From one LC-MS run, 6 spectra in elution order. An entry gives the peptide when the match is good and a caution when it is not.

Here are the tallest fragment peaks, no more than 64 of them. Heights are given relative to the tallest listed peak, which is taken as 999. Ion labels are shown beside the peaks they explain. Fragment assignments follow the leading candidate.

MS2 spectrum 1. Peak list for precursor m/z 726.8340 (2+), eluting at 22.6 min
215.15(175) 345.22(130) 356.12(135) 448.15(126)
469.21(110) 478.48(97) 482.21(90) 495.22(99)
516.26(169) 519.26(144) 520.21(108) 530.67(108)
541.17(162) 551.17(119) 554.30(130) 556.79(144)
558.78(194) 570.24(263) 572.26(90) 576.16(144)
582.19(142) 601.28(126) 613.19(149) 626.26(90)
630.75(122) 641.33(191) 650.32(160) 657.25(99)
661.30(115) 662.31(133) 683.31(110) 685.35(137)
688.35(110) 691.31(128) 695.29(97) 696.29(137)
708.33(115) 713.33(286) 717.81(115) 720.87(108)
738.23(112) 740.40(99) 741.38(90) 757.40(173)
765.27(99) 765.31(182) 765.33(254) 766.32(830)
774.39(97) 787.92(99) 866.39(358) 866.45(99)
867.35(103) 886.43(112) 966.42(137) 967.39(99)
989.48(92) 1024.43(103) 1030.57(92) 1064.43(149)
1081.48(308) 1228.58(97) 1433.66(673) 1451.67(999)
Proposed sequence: no confident match

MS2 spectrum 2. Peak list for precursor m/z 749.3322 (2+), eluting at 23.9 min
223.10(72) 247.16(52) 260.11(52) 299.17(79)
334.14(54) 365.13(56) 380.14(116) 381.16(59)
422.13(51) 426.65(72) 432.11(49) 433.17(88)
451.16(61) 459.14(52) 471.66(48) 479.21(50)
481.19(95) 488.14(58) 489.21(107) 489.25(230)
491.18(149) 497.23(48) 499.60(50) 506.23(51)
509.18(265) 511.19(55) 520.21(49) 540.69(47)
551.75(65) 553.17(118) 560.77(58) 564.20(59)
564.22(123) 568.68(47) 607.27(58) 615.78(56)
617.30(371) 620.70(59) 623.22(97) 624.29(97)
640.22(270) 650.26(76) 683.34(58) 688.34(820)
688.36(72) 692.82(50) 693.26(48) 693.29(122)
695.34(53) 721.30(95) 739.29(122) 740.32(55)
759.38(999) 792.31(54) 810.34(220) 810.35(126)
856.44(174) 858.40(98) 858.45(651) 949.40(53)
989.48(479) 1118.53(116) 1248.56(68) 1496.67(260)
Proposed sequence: no reliable match

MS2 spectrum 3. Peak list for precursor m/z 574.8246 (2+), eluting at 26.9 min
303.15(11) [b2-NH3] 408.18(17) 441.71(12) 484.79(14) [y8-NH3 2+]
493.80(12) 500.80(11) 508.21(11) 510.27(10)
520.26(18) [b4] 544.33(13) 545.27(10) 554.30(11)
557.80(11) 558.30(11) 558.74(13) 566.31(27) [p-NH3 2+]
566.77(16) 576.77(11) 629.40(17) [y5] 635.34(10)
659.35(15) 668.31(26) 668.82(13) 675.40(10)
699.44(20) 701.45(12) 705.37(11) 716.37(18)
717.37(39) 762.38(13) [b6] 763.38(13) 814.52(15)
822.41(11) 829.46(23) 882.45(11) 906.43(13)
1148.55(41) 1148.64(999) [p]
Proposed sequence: YREALEVLR 40%

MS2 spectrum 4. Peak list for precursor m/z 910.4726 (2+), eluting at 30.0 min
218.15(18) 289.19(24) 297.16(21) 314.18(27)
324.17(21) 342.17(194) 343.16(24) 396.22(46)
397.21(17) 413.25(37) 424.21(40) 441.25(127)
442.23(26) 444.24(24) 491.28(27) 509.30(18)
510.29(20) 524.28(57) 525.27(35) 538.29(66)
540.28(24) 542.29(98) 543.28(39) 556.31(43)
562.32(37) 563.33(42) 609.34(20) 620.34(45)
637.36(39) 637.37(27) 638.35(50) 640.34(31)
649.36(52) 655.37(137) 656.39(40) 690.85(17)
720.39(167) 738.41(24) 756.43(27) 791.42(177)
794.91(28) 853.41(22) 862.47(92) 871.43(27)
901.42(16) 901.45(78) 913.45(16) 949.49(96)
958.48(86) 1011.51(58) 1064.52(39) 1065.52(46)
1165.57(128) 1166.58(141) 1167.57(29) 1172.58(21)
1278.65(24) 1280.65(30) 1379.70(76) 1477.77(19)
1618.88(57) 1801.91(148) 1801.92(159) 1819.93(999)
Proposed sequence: unidentified

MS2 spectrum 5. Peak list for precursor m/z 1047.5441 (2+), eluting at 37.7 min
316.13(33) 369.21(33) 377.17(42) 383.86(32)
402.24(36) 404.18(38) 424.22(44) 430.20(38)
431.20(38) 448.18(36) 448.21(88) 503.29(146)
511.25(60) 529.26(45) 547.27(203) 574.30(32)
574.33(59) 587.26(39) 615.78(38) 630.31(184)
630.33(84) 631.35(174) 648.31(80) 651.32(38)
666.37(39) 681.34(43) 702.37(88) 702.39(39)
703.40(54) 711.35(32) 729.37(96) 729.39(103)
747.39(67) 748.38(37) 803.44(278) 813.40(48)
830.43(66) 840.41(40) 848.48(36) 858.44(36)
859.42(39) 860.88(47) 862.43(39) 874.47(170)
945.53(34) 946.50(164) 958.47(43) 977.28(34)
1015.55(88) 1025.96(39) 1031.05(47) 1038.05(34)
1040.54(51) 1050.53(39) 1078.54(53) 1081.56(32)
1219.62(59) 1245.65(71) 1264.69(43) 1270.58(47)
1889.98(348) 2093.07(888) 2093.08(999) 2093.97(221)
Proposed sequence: unknown

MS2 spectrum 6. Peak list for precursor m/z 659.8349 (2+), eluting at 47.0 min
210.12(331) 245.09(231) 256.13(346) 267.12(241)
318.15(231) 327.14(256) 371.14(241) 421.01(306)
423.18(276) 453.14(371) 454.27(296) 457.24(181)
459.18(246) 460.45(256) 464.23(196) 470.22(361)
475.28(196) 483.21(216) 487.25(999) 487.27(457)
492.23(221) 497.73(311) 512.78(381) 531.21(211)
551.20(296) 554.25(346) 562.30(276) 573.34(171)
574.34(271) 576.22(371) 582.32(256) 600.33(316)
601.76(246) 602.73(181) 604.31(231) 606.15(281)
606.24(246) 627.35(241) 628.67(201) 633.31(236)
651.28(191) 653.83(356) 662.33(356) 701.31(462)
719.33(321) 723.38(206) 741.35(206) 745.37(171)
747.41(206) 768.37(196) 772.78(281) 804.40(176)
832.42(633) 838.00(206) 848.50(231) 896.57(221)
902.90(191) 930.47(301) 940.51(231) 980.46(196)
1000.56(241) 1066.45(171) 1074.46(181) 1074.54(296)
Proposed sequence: no reliable match

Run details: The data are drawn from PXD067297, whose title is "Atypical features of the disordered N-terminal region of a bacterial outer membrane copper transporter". The sample was taken from Caulobacter vibrioides NA1000. Protease: trypsin. The mass spectrometer was timsTOF Pro.